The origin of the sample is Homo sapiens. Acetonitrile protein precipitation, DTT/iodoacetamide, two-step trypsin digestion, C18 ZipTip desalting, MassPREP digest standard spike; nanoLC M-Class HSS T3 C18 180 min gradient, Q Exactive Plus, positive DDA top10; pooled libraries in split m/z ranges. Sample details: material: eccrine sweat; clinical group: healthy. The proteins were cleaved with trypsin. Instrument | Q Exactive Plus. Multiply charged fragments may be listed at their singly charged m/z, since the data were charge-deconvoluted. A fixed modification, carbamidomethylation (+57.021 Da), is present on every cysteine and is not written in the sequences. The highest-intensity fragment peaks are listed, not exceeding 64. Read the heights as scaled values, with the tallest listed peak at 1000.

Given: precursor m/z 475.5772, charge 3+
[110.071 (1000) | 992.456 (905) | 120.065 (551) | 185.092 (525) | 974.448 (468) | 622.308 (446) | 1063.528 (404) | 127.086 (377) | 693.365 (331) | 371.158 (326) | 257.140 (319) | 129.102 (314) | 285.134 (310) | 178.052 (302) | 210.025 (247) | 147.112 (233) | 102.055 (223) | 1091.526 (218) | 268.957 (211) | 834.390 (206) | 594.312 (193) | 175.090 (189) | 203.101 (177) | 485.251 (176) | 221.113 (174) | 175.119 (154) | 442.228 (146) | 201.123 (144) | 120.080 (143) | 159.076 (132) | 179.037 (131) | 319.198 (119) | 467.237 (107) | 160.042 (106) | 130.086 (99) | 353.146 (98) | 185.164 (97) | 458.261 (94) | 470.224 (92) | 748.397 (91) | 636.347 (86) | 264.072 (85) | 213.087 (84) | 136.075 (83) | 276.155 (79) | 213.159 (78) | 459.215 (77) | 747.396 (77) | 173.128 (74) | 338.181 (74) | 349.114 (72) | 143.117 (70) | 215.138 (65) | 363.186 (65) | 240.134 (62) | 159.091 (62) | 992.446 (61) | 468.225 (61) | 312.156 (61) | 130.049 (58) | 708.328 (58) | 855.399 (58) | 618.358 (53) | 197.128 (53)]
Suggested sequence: HFSIHPDTGVITT
Confidence: confident
Alternative assignments: none close
PTMs: none
Elemental formula: C64H97N17O20
Backbone bonds with an ion: 9 of 12
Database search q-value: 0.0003
Protein: Desmocollin-1 (DSC1, Q08554)
Protein positions: 293-305
Species: Homo sapiens
Residues the ladder does not order: H1-F2, S3-I4, P6-D7
Marked peaks:
120.065  y1
221.113  y2
285.134  b2
485.251  b4
622.308  b5
834.390  b7
468.225  b8(2+)
992.456  b9
1091.526  b10
102.055  y1-H2O
203.101  y2-H2O
467.237  b4-H2O
459.215  b8-H2O(2+)
974.448  b9-H2O
257.140  a2
594.312  a5
1063.528  a10
159.076  internal TG
173.128  internal SI-CO
185.092  internal PD-CO
185.164  internal VI-CO
197.128  internal IT-H2O
201.123  internal SI
213.087  internal PD
213.159  internal VI
215.138  internal IT
338.181  internal SIH
371.158  internal PDTG
470.224  internal PDTGV
110.071  imm H
120.080  imm F